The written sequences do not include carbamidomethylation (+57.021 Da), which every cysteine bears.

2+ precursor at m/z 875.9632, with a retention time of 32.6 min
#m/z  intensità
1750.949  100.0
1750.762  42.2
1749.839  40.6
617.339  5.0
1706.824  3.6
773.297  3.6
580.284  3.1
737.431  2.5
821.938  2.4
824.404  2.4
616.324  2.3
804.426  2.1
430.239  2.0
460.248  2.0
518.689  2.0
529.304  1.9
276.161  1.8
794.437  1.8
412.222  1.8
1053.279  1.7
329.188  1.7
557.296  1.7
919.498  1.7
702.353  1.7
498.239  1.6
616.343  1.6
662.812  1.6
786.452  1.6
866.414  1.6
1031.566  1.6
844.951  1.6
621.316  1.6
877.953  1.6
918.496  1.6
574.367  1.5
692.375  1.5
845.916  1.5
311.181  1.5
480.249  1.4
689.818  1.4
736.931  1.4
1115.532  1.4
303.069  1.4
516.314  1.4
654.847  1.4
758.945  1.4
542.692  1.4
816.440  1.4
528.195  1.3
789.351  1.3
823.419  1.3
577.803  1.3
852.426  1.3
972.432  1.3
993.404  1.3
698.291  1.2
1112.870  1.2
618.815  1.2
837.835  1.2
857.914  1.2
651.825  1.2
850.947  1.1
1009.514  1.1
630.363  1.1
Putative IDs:
1) YDLNTIISSKPKDEK | highly likely
Modifications: none; Intensity explained: 6%; Backbone bonds with an ion: 6 of 14; Order not shown by the fragments: L3-I6, S8-K10, P11-D13, E14-K15
Explained peaks:
276.161 → y(2)
616.324 → y(5)
702.353 → b(6)-H2O
736.931 → y(13)^2
737.431 → y(13)^2 isotope
794.437 → y(14)^2
918.496 → y(8)
919.498 → y(8) isotope
1031.566 → y(9)

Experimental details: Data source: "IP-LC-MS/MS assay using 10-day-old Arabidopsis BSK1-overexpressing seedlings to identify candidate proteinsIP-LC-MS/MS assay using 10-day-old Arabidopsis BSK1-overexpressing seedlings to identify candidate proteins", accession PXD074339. The sample was prepared from Arabidopsis thaliana. Sample conditions: material: seedlings; time: 10 days; extract: anti-GFP immunoprecipitation. Protein digestion was performed with trypsin. The instrument in this experiment was timsTOF Pro; ions were fragmented by CID.